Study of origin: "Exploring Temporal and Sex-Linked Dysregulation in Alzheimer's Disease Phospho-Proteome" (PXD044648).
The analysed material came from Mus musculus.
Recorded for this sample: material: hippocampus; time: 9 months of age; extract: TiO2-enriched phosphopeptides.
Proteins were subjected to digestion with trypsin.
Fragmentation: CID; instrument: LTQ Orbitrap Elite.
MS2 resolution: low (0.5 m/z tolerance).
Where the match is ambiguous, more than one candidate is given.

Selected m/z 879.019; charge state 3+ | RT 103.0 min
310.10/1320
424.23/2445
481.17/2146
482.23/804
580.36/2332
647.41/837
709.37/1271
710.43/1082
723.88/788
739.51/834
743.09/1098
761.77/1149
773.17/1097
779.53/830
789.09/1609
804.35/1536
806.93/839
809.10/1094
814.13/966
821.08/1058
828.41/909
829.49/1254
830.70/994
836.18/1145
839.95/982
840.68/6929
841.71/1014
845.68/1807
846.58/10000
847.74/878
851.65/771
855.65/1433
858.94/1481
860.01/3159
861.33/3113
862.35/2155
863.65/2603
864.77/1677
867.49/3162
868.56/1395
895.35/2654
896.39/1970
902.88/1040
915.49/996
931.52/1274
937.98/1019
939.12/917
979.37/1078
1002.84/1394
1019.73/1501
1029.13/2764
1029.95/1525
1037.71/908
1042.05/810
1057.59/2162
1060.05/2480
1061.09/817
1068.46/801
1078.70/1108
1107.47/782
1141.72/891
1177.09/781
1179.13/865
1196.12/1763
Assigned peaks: 310.10 y2+ +YK, 424.23 y3+ +N, 481.17 y4+ +G, 580.36 y5+ +V, 709.37 y6+ +E, 895.35 y7+ +W, 858.94 y14++, 902.88 y15++ +S, 937.98 y16++ +A, 1060.05 y18++ +DE, 1141.72 y19++ +Y, 1177.09 b10+, 743.09 b6-H2O+, 814.13 b7-H2O+, 647.41 b12-H3PO4++, 979.37 b17-H3PO4++, 1029.13 b18-H3PO4++, 1057.59 b19-H3PO4++, 1196.12 b21-H3PO4++, 846.58 prec-H3PO4+++, 482.23 y4+ isotope
Rank 1: [+42.0106]-SGS[+79.9663]YDEASEEITDSFWEVGNYK
Assignment confidence: 50%
Alternative assignments: [+42.0106]-S[+79.9663]GSYDEASEEITDSFWEVGNYK (confidence 45%)
From protein: Protein kinase C and casein kinase substrate in neurons protein 1 (Pacsin1, Q61644)
Residues: 2-23
Measured neutral mass: 2634.035 Da